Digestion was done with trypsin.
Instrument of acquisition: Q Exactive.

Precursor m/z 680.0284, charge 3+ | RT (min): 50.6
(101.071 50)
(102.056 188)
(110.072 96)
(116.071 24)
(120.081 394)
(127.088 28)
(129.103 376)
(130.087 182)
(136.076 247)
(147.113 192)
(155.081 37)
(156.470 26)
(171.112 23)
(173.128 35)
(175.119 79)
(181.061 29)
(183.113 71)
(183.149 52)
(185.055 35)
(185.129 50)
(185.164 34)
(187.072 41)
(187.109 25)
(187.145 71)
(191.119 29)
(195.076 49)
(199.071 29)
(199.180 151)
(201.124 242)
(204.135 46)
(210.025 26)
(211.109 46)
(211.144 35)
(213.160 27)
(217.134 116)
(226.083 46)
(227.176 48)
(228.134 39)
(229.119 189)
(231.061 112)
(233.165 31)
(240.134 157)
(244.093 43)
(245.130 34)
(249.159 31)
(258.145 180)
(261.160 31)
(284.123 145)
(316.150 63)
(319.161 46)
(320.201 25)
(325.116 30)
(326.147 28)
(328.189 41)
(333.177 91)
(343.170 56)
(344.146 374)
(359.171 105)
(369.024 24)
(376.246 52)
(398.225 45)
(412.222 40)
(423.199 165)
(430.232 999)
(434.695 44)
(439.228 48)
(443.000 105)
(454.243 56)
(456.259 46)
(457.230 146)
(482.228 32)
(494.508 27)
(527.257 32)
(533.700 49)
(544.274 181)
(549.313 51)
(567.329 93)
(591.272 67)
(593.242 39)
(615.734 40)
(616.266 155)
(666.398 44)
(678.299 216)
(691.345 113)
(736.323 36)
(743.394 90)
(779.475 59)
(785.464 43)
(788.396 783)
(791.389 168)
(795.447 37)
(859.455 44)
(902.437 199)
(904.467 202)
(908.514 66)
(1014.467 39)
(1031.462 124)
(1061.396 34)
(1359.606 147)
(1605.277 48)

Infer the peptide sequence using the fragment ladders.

Precursor record: m/z 680.0284 | charge 3+ | neutral mass 2037.063 Da.

With water plus a proton (19.018) as the starting point, the y ladder from the C-terminus reads:
y1 147.113: +128.095 = K
y? 333.177: +186.064 = possibly W, or A + D, or E + G (order not shown)
y? 430.232: +97.055 = P
y? 544.274: +114.042 = N
y? 691.345: +147.071 = F
y? 788.396: +97.051 = P
y? 902.437: +114.041 = N
y? 1031.462: +129.025 = E
From the last y ion up to MH+: 1006.61 = unidentified residues

b ions in order from the N-terminus, measured from a proton (1.007):
b2 211.144: +210.137 = possibly L/I + P (order not shown)
b4 439.228: +228.084 = possibly M + P, or N + N (order not shown)
b5 567.329: +128.101 = K
b7 779.475: +212.146 = possibly L/I + V (order not shown)
b8 908.514: +129.039 = E

Across the two ladders, b 908.514 to the complement of y 1031.462: 99.10 = V

From these steps alone: [gap 210.137][gap 228.084]K[gap 212.146]EVENPFNP[gap 186.064]K.

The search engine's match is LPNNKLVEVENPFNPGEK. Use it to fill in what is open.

LP accounts for the 210.137 gap (calc. 210.137).
NN accounts for the 228.084 gap (calc. 228.086).
LV accounts for the 212.146 gap (calc. 212.152).
GE accounts for the 186.064 gap (calc. 186.064).
Peptide mass: 2037.053 Da (calculated).

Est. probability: 99%
Peaks accounted for:
  147.113 y1
  333.177 y3
  430.232 y4
  544.274 y5
  691.345 y6
  788.396 y7
  902.437 y8
  1031.462 y9
  211.144 b2
  439.228 b4
  567.329 b5
  779.475 b7
  908.514 b8
  129.103 y1-H2O
  130.087 y1-NH3
  258.145 y2-H2O
  316.150 y3-NH3
  412.222 y4-H2O
  1014.467 y9-NH3
  549.313 b5-H2O
  183.149 a2
  284.123 internal PGE
  326.147 internal PNN
  328.189 internal VEV
  359.171 internal NPF
  454.243 internal PNNK
  666.398 internal PNNKLV
  102.056 immonium E
  120.081 immonium F
Likely interfering peptide: DDLIIISGSQDGK, charge 2, m/z 680.85; its peaks: y2 204.135, b2 231.061, y3 319.161, b3 344.146, b4 457.230, y6 591.272, y8 791.389